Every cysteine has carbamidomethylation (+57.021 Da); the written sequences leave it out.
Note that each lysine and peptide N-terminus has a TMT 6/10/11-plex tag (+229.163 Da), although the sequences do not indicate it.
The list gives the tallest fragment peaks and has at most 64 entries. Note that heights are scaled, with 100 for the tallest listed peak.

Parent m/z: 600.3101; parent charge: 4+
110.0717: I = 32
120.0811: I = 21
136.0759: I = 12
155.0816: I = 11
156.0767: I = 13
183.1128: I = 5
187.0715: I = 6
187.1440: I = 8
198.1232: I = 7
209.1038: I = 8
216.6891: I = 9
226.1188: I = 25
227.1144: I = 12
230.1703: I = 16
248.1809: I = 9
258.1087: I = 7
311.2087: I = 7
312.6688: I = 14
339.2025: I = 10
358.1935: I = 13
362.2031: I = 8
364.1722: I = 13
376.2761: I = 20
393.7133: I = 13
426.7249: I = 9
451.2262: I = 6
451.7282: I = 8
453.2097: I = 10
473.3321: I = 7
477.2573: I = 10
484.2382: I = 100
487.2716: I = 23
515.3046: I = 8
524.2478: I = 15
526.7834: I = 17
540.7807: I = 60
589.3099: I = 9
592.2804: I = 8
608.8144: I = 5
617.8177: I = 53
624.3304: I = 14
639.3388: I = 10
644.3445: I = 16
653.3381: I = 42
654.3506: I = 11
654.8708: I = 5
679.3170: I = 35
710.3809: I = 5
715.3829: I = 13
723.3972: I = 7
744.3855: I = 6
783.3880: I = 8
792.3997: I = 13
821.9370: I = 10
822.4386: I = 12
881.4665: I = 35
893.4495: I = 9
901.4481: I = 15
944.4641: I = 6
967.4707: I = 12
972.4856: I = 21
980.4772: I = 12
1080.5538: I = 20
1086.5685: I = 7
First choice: AADHVEDLPGALSTLSDLHAH
Est. probability: 0.99
Alternatives: n/a
Elemental formula: C101[13C]4H165N28[15N]O35
Theoretical neutral mass: 2397.2127 Da
Error: -0.6 ppm
Share of listed intensity explained: 64%
Backbone bonds with an ion: 18 of 20
Order not shown by the fragments: A1-D3
Peaks accounted for:
H immonium: 110.0717
PG internal: 155.0816
y1: 156.0767
AD internal: 187.0715
y2-H2O: 209.1038
PGA internal: 226.1188
y2: 227.1144
cleaved tag: 230.1703
b4++: 312.6688
LPGA internal: 339.2025
b5++: 362.2031
y3: 364.1722
b6++: 426.7249
SDLH internal: 453.2097
y4: 477.2573
b7++: 484.2382
b3: 487.2716
b8++: 540.7807
b9++: 589.3099
y5: 592.2804
b10-H2O++: 608.8144
b10++: 617.8177
b4: 624.3304
b11++: 653.3381
y6: 679.3170
b5: 723.3972
b13-H2O++: 744.3855
y7: 792.3997
y8: 893.4495
b7: 967.4707
y9: 980.4772
b8: 1080.5538
b19++: 1086.5685

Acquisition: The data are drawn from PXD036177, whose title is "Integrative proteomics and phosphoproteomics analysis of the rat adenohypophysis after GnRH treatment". The sample originates from Rattus norvegicus. Sample conditions: material: adenohypophysis; multiplexed conditions: negative control and GnRH (gonadorelin) treated. Protease used: trypsin. Instrument: Q Exactive HF; fragmentation: HCD.